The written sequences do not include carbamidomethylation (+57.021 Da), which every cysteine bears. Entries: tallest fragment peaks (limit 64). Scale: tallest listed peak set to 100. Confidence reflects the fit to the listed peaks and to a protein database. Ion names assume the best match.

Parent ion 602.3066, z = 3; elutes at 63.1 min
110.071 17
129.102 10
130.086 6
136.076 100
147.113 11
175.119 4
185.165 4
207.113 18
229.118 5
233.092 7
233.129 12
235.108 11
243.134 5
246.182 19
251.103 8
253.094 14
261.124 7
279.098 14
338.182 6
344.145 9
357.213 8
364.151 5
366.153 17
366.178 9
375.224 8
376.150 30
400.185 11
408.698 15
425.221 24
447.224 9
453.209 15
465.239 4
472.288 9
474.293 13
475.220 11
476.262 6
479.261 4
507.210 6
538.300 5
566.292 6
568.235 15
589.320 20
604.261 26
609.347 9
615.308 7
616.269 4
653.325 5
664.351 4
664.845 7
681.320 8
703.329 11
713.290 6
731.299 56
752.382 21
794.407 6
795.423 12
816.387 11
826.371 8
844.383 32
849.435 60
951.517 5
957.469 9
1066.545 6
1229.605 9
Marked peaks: 175.119 = y1 +R; 472.288 = y4 +SPL; 609.347 = y5 +H; 795.423 = y6 +W; 951.517 = y8 +GV; 476.262 = y8(2+); 1066.545 = y9 +D; 1229.605 = y10 +Y; 615.308 = y10(2+); 664.845 = y11(2+) +V; 235.108 = b2 +YA; 364.151 = b3 +E; 207.113 = a2; 110.071 = H immonium; 136.076 = Y immonium
Shortlist:
1) YAELVYDGVWHSPLR (near certain)
Modified residues: none | Elemental formula: C85H121N21O23 | Calculated mass: 1803.8944 Da | Matched intensity: 26% | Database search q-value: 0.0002 | Order not shown by the fragments: Y1-A2, G8-V9, S12-L14

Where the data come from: Digestion: trypsin. Instrument used: Orbitrap Exploris 480. Fragmentation used: HCD.